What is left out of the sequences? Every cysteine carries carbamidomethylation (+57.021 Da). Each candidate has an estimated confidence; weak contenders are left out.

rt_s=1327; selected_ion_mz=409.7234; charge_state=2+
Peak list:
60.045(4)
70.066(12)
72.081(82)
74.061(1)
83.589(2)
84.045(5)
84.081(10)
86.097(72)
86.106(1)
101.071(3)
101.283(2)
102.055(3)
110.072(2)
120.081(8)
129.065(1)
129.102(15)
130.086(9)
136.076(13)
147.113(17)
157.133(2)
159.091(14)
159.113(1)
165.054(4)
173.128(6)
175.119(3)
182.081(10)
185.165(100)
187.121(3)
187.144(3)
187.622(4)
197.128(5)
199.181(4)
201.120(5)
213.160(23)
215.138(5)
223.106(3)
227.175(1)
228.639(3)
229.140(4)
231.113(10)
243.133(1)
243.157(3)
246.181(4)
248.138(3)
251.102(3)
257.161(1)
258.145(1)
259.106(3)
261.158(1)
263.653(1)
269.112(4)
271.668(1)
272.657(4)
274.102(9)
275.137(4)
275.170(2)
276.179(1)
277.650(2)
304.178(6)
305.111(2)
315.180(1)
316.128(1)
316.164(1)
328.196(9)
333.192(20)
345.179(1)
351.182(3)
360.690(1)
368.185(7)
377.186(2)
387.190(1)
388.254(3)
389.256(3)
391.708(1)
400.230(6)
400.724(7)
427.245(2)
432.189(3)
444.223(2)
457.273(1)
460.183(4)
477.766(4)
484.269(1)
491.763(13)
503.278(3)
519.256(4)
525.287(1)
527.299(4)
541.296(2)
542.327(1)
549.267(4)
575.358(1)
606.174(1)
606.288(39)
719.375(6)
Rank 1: VLSGEWK
Reliability: good
Modified residues: none; Elemental formula: C38H59N9O11; Theoretical neutral mass: 817.4334 Da; Precursor mass error: -1.4 ppm; Explained intensity: 64%; Bond coverage: 5 of 6; Source protein: Glucose-6-phosphate isomerase (PSYICH_LOCUS11552, A0A9P0D3Q4); Taxon: Psylliodes chrysocephalus; Observed mass: 817.432 Da
Peaks accounted for:
60.05 Imm-S
72.08 Imm-V
84.05 Imm-E-18
84.08 Imm-K-17
86.10 Imm-L/I
102.06 Imm-E
129.10 y1-18
130.09 y1-17
147.11 y1
159.09 Imm-W
185.17 a2
213.16 b2
258.15 internal-LSG
274.10 internal-SGE
315.18 y2-18
316.13 internal-EW
316.16 y2-17
333.19 y2
351.18 y6-18^2
387.19 internal-LSGE
444.22 y3-18
460.18 internal-SGEW
519.26 y4
606.29 y5
719.38 y6

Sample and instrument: The specimen is from Psylliodes chrysocephalus. Recorded for this sample: material: whole body, adult females (pool of 4). Digest: trypsin. The measurements used Q Exactive as the mass spectrometer and HCD for fragmentation.